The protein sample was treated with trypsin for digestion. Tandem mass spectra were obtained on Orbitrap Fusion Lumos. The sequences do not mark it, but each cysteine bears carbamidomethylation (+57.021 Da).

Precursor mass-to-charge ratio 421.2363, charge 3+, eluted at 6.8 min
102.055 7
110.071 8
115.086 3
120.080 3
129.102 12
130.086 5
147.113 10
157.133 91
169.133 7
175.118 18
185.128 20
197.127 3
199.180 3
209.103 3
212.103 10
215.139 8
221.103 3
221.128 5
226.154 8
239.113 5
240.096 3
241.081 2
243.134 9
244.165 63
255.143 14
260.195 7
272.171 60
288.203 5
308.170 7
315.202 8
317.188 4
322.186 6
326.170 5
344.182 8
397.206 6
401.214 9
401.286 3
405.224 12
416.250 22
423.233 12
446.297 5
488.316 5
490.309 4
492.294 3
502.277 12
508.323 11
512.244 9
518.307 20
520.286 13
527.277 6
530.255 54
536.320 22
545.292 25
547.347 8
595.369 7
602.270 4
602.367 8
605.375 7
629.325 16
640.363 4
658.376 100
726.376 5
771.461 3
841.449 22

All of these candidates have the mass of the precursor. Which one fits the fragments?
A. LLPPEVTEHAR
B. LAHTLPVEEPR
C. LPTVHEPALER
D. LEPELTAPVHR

Option: B; peptide: LAHTLPVEEPR.

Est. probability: 99%
Fragment ions: immonium E at 102.06; immonium H at 110.07; a2 at 157.13; int. PV-28 at 169.13; y1 at 175.12; b2 at 185.13; int. PV at 197.13; int. AH at 209.10; int. TL at 215.14; int. HT-18 at 221.10; int. HT at 239.11; y2-17 at 255.14; y2 at 272.17; b6^2 at 317.19; b3 at 322.19; int. PVE at 326.17; y3 at 401.21; b4-18 at 405.22; b4 at 423.23; a5 at 508.32; y4-18 at 512.24; b5-18 at 518.31; y4 at 530.26; b5 at 536.32; y5 at 629.33; y6 at 726.38